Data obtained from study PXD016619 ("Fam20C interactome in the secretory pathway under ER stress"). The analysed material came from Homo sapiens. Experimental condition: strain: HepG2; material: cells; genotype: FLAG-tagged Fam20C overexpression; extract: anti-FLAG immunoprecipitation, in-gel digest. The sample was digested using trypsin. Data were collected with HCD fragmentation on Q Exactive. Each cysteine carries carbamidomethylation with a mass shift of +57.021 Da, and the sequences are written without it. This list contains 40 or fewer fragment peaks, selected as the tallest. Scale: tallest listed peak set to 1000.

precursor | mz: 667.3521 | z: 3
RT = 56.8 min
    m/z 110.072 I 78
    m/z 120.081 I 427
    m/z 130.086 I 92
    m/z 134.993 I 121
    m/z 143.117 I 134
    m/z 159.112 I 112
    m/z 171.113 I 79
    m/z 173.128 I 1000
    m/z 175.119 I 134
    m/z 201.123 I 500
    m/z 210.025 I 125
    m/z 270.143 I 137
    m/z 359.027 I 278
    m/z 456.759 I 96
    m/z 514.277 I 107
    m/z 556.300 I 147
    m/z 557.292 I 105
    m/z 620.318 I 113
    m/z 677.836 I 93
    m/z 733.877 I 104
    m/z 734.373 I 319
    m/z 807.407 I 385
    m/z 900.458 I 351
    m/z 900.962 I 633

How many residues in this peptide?
Number of residues: 17.

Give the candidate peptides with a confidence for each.
* SISVFINPDDVTRPHFR, probability 99%

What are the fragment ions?
a2 173.128
y15++ M+1 900.962
b2 201.123
Imm-F 120.081
y13++ 807.407
y15++ 900.458
y4 556.300
b3-H2O 270.143
y1 175.119
y10++ 620.318
y8++ 514.277
y12++ 733.877
y7++ 456.759
Imm-H 110.072